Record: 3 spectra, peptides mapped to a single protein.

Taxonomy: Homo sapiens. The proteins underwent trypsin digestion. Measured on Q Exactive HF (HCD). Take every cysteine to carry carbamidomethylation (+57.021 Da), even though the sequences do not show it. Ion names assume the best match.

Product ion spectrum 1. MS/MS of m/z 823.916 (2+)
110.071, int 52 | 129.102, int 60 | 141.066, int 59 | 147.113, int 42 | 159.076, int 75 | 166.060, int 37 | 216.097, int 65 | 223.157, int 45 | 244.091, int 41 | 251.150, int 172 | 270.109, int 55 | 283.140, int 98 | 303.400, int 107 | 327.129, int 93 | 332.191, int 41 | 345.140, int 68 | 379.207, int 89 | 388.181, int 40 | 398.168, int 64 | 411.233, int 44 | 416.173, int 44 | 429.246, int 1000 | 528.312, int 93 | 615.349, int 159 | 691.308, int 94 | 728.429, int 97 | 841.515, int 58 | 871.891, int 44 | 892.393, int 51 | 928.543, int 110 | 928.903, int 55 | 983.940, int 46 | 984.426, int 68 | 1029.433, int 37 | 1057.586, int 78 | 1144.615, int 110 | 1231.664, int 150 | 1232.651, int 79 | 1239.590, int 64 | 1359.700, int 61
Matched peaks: 147.113 [y1+]; 332.191 [y3+]; 429.246 [y4+]; 528.312 [y5+]; 615.349 [y6+]; 728.429 [y7+]; 841.515 [y8+]; 928.543 [y9+]; 1057.586 [y10+]; 1144.615 [y11+]; 1231.664 [y12+]; 1359.700 [y14+]; 159.076 [b2+]; 345.140 [b4+]; 416.173 [b5+]; 129.102 [y1-H2O+]; 411.233 [y4-H2O+]; 141.066 [b2-H2O+]; 270.109 [b3-H2O+]; 327.129 [b4-H2O+]; 398.168 [b5-H2O+]; 388.181 [a5+]; 216.097 [int(GAS)]; 283.140 [int(PGQ)]
Interpretation: ASEGASSESLLSVPGQK, probability 0.99

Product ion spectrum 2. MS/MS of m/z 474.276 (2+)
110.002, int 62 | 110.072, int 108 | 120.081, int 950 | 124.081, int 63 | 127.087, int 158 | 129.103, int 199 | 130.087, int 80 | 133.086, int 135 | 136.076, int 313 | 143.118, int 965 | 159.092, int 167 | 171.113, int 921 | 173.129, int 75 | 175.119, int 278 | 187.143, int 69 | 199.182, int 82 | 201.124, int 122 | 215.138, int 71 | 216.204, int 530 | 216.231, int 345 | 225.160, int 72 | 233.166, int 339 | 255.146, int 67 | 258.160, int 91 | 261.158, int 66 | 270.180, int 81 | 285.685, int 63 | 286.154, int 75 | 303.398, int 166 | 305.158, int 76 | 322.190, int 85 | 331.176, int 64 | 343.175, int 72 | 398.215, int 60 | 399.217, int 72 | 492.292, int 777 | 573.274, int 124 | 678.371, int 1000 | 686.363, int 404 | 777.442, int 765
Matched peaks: 175.119 [y1+]; 322.190 [y2+]; 492.292 [y4+]; 678.371 [y5+]; 777.442 [y6+]; 171.113 [b2+]; 270.180 [b3+]; 305.158 [y2-NH3+]; 331.176 [y5-NH3++]; 143.118 [a2+]; 233.166 [int(LF-CO)]; 258.160 [int(VW-CO)]; 261.158 [int(LF)]; 286.154 [int(VW)]; 343.175 [int(VWG)]; 120.081 [imm F]; 159.092 [imm W]
Interpretation: AVVWGLFR, probability 0.99

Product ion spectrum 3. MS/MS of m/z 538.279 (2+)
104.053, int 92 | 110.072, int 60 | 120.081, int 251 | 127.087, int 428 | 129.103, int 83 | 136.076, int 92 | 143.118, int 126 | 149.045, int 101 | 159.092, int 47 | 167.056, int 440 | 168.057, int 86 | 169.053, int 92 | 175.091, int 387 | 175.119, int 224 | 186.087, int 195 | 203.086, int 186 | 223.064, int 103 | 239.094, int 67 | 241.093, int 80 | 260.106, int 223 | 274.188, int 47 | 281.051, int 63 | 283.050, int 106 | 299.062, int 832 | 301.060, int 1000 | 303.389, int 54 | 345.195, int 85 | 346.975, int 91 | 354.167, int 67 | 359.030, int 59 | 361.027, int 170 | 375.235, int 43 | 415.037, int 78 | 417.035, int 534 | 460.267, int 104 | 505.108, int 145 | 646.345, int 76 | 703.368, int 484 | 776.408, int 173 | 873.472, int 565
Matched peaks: 175.119 [y1+]; 274.188 [y2+]; 460.267 [y3+]; 646.345 [y4+]; 703.368 [y5+]; 873.472 [y7+]; 203.086 [b2+]; 260.106 [b3+]; 175.091 [a2+]; 104.053 [imm M]; 159.092 [imm W]
Interpretation: AMGIGWWVR, probability 0.99

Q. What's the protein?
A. DmX-like protein 2 (DMXL2, Q8TDJ6).